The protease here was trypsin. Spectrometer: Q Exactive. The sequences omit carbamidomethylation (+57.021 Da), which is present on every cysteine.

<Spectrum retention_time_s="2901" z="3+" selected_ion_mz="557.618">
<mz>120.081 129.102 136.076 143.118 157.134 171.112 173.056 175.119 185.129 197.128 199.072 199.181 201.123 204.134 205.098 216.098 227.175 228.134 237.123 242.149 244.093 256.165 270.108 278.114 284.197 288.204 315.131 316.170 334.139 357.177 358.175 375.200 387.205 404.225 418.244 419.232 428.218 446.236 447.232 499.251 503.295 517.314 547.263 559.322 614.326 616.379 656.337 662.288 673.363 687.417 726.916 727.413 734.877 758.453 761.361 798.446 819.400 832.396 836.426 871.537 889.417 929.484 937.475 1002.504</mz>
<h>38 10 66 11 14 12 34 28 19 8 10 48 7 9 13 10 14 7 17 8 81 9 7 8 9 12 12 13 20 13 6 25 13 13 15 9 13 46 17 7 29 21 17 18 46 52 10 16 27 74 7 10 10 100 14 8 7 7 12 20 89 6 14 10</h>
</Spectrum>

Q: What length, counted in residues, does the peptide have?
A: Residue count: 16.

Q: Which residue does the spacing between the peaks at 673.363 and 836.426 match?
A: The gap amounts to 163.063; the matching residue is tyrosine (Y) at residue mass 163.063.

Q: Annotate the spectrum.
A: 204.134 -> y_2 +GK, 375.200 -> y_4 +GN, 446.236 -> y_5 +A, 559.322 -> y_6 +L, 673.363 -> y_7 +N, 836.426 -> y_8 +Y, 937.475 -> y_9 +T, 205.098 -> b_2 +FG, 334.139 -> b_3 +E, 129.102 -> y_1-H2O, 358.175 -> y_4-NH3, 656.337 -> y_7-NH3, 819.400 -> y_8-NH3, 242.149 -> internal LAG, 120.081 -> immonium F, 136.076 -> immonium Y

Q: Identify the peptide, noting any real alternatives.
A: {"FGEISTVTYNLAGNGK": "confident"}

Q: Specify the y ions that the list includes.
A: y2, y4, y5, y6, y7, y8 and y9.

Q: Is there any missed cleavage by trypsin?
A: No, none.

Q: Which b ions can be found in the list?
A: b2 and b3.

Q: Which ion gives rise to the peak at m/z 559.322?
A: For m/z 559.322, the assignment is y_6: the last 6 residues (LAGNGK), charge 1+.